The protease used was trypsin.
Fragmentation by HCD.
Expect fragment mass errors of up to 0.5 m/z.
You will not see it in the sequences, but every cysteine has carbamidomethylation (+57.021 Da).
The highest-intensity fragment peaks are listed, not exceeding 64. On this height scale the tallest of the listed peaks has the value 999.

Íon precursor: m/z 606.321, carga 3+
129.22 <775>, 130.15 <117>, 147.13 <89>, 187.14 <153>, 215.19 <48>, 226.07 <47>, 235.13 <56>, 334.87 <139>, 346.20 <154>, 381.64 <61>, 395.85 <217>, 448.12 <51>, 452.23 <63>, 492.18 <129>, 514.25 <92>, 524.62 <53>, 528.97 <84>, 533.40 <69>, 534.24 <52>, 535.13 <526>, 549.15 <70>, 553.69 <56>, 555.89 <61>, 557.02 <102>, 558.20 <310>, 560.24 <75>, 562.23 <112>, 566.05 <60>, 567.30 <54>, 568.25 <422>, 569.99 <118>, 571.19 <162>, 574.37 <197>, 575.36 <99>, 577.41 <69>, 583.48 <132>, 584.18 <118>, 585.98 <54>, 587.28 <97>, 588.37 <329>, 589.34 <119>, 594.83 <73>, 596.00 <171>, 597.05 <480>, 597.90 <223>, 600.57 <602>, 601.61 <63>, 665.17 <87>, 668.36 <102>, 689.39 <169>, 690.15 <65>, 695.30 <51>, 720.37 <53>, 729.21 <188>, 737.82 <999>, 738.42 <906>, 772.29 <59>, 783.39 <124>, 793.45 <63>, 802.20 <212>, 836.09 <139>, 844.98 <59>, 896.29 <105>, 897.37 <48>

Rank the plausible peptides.
DVKPHNVMIDHQQKK [99%]

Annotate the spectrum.
129.22 y1-H2O | 147.13 y1 | 187.14 a2 | 215.19 b2 | 334.87 y5++ | 346.20 b6++ | 395.85 b7++ | 514.25 y8++ or y4-NH3 | 535.13 y13+++ | 560.24 b5-NH3 | 568.25 y14+++ | 577.41 b5 | 600.57 precursor-H2O+++ | 668.36 y5 | 689.39 y11++ | 737.82 y12++ | 783.39 y6 | 802.20 y13++ | 836.09 b14++

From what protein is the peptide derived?
Casein kinase II subunit alpha' (Csnk2a2, O54833), residues 157 to 171.

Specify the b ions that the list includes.
b2, b5, b6, b7 and b14.

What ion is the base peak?
You are looking at y12++ at m/z 737.82, which corresponds to the last 12 residues (PHNVMIDHQQKK), charge 2+.